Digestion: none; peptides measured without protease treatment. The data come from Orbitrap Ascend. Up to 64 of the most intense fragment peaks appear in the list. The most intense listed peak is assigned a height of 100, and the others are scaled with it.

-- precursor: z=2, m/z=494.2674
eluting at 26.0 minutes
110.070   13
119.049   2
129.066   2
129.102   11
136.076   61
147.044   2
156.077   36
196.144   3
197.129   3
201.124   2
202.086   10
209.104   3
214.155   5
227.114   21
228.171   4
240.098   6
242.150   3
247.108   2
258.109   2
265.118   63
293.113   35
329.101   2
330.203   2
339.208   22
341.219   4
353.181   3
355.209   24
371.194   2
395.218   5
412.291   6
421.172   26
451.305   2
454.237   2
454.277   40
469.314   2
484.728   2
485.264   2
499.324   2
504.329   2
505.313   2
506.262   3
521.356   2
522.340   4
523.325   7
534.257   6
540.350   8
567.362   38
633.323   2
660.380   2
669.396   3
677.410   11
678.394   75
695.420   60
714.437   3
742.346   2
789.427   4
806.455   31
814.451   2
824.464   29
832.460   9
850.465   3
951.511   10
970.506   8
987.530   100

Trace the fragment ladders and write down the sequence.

The neutral mass is 986.520 Da for the 2+ precursor at m/z 494.2674.

We read the y series from the C-terminus, starting from water plus a proton (19.018):
y1 156.077: +137.059 = H
y2 227.114: +71.037 = A
y3 355.209: +128.095 = K
y4 454.277: +99.068 = V
y5 567.362: +113.085 = L/I
y6 695.420: +128.058 = Q
y7 824.464: +129.044 = E
Gap between the last y ion and the whole peptide (MH+): 163.06 = Y

With a proton (1.007) as the starting point, the b ladder from the N-terminus reads:
b2 293.113: +292.106 = a gap consistent with E + Y
b3 421.172: +128.059 = Q
b4 534.257: +113.085 = L/I
b5 633.323: +99.066 = V
b7 832.460: +199.137 = a gap consistent with A + K
From the last b ion up to MH+ less water: 137.06 = H

For the matched peptide, YEQIVKAH, the calculated mass is 986.519 Da. These steps cannot tell L from I.

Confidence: 99%
Ion assignments: 110.070: immonium H; 136.076: immonium Y; 156.077: y(1); 209.104: y(2)-H2O; 214.155: internal QI-CO; 227.114: y(2); 228.171: internal VK; 240.098: internal EQ-H2O; 242.150: internal QI; 258.109: internal EQ; 265.118: a(2); 293.113: b(2); 341.219: internal QIV; 353.181: internal EQI-H2O; 355.209: y(3); 371.194: internal EQI; 412.291: internal IVKA; 421.172: b(3); 454.277: y(4); 469.314: internal QIVK; 485.264: precursor-H2O^2; 506.262: a(4); 534.257: b(4); 567.362: y(5); 633.323: b(5); 678.394: y(6)-NH3; 695.420: y(6); 806.455: y(7)-H2O; 814.451: b(7)-H2O; 824.464: y(7); 832.460: b(7); 987.530: precursor